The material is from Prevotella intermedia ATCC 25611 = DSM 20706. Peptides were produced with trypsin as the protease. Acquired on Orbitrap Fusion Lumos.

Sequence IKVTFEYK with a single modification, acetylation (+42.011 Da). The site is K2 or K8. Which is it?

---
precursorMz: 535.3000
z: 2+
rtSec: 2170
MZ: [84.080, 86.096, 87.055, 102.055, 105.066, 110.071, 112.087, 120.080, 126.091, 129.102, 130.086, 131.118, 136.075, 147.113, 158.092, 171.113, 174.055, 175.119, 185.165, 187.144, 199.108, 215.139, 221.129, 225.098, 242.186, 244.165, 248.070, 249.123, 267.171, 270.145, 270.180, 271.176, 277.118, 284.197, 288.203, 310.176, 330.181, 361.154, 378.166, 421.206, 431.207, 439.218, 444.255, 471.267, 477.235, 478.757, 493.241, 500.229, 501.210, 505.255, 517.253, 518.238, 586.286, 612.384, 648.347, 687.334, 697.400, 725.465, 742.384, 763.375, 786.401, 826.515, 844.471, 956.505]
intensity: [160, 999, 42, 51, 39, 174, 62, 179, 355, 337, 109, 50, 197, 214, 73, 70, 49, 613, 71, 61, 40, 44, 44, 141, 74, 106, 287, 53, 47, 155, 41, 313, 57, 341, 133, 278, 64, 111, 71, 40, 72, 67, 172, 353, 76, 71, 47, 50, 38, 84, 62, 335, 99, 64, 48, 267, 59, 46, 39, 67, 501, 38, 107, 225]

Assigned site K2: IK(ac)VTFEYK. Ion(s) b2 at 284.197, y2 at 310.176 and y6 at 786.401: match for K2, no match for K8.

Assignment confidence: 90%
Ion assignments: 84.080 [imm K-17]; 86.096 [imm L/I]; 102.055 [imm E]; 120.080 [imm F]; 126.091 [imm K(ac)-17]; 129.102 [y1-18]; 130.086 [y1-17]; 136.075 [imm Y]; 147.113 [y1]; 267.171 [b2-17]; 284.197 [b2]; 310.176 [y2]; 378.166 [int TFE]; 421.206 [y3-18]; 439.218 [y3]; 477.235 [int VTFE]; 478.757 [y7^2]; 586.286 [y4]; 687.334 [y5]; 786.401 [y6]; 956.505 [y7]